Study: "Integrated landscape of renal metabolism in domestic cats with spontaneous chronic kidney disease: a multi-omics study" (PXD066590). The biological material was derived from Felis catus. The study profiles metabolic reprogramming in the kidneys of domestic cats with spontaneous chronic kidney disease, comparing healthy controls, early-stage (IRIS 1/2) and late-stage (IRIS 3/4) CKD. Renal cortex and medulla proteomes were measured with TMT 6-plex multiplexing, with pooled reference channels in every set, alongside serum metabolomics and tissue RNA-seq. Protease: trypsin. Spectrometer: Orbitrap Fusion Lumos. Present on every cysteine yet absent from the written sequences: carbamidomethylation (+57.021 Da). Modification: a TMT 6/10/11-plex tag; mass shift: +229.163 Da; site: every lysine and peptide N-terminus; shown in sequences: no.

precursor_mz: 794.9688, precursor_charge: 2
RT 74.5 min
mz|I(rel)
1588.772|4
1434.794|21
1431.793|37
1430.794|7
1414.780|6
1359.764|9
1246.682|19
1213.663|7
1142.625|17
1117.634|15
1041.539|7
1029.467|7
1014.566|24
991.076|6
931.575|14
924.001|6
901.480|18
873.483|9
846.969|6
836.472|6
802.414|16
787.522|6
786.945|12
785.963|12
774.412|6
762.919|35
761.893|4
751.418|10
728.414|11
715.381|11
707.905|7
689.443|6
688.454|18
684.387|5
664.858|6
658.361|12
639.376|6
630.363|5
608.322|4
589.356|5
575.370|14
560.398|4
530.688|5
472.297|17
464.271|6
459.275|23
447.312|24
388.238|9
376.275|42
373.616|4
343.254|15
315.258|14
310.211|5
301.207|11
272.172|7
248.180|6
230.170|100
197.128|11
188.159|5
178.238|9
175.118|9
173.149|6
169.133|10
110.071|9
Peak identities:
- y1 +K, 376.275
- y2 +A, 447.312
- y3 +Q, 575.370
- y4 +L, 688.454
- y5 +V, 787.522
- y7 +GS, 931.575
- y9 +GE, 1117.634
- y10 +E, 1246.682
- b1 +I, 343.254
- b2 +E, 472.297
- b4 +GE, 658.361
- b5 +G, 715.381
- b6 +S, 802.414
- b7 +V, 901.480
- b8 +L, 1014.566
- b9 +Q, 1142.625
- b10 +A, 1213.663
- a1, 315.258
- a4, 630.363
- a7, 873.483
- prec-H2O++, 785.963
- tag ion, 230.170
Best match: IEGEGSVLQAK
Reliability: 99%
Not ruled out: -
Modified residues: only the fixed ones
Formula: C64[13C]8H123N15[15N]2O22
Monoisotopic mass: 1587.9238 Da
Mass error: -0.5 ppm
Matched intensity: 53%
Measured neutral mass: 1587.923 Da
Residues whose order the peaks leave open: G3-E4